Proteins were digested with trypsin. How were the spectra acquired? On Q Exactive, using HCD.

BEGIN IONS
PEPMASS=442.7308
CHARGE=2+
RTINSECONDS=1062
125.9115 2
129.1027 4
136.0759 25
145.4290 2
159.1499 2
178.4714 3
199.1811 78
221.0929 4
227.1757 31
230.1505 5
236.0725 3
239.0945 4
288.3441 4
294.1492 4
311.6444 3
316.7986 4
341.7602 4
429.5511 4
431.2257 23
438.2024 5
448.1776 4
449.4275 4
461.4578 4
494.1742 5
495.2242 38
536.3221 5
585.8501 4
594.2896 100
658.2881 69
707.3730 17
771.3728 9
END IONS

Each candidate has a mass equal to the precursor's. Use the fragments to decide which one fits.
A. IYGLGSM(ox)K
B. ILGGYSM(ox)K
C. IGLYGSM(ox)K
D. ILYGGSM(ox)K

Answer D: ILYGGSM(ox)K. b and y ion matches: 3 for A, 4 for B, 3 for C and 6 for D.

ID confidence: 99%
Interpreted peaks: y2 (294.1492), y4 (438.2024), y5 (495.2242), y6 (658.2881), y7 (771.3728), b2 (227.1757), y1-H2O (129.1027), y2-CH4SO (230.1505), y5-CH4SO (431.2257), y6-CH4SO (594.2896), y7-CH4SO (707.3730), a2 (199.1811), int YG (221.0929), imm(Y) (136.0759)